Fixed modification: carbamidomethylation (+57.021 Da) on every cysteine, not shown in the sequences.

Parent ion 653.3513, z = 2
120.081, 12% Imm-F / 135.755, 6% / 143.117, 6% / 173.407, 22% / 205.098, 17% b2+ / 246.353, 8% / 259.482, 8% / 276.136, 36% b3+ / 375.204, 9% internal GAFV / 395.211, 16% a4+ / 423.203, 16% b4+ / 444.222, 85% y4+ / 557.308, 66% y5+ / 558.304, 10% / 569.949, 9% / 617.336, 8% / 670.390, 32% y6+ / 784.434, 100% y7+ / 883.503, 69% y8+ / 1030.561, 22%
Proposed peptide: FGAFVNILPGRD
Certainty: 99%
Could also be: none in contention
Modified residues: none | Molecular formula: C61H92N16O16 | Explained intensity: 82% | Backbone bonds with an ion: 7 of 11 | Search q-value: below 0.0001 | Observed mass: 1304.688 Da

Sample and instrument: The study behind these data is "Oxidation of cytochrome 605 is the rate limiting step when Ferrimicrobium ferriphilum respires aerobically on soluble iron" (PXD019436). The analysed material came from Ferrimicrobium acidiphilum DSM 19497. Enzyme: trypsin. Precursors were fragmented using HCD; instrument: Orbitrap Fusion.